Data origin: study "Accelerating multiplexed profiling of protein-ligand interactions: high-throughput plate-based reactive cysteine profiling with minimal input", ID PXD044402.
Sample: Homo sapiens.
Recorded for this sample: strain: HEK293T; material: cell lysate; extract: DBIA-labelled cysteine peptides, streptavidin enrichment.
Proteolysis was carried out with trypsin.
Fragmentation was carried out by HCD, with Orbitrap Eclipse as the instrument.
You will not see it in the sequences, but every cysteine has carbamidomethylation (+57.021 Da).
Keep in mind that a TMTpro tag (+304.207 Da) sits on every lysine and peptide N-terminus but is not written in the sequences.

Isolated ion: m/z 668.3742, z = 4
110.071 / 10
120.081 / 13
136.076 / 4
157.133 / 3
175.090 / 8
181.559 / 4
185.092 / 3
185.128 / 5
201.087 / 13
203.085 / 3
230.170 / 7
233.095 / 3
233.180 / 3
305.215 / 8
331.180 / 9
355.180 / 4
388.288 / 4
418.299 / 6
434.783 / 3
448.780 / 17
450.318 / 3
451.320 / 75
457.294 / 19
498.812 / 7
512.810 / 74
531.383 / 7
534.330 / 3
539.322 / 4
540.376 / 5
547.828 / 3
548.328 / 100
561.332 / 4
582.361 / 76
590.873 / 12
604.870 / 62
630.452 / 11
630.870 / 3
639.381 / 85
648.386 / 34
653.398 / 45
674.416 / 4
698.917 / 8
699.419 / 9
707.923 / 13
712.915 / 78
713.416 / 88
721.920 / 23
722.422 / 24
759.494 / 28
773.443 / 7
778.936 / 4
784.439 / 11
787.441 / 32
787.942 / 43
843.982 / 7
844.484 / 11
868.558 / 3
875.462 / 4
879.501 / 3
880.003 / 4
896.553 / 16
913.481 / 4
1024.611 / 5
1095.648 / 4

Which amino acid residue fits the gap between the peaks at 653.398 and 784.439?
The gap equals 131.041 and corresponds to methionine (M), which has a residue mass of 131.040.

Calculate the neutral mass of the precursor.
Using (m/z − 1.00728) × 4, the mass is 2669.468 Da.

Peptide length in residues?
Length: 18 residues.

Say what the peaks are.
110.071 = imm H; 120.081 = imm F; 157.133 = AI-CO internal; 175.090 = MA-CO internal; 185.128 = AI internal; 201.087 = AE internal; 203.085 = MA internal; 305.215 = intact tag; 418.299 = b1; 448.780 = b5^2; 451.320 = y1; 512.810 = b6^2; 531.383 = b2; 539.322 = b7-H2O^2; 548.328 = b7^2; 582.361 = y2; 604.870 = b8^2; 630.452 = b3; 639.381 = b9-H2O^2; 648.386 = b9^2; 653.398 = y3; 712.915 = b10-H2O^2; 713.416 = b10-H2O^2 isotope; 721.920 = b10^2; 722.422 = b10^2 isotope; 759.494 = b4; 784.439 = y4; 787.441 = b11^2; 787.942 = b11^2 isotope; 843.982 = b12^2; 844.484 = b12^2 isotope; 868.558 = a5; 879.501 = b13^2; 880.003 = b13^2 isotope; 896.553 = b5; 913.481 = y5; 1024.611 = b6; 1095.648 = b7

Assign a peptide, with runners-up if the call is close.
LLVEHQAISFMLAEMAMK (confidence 99%)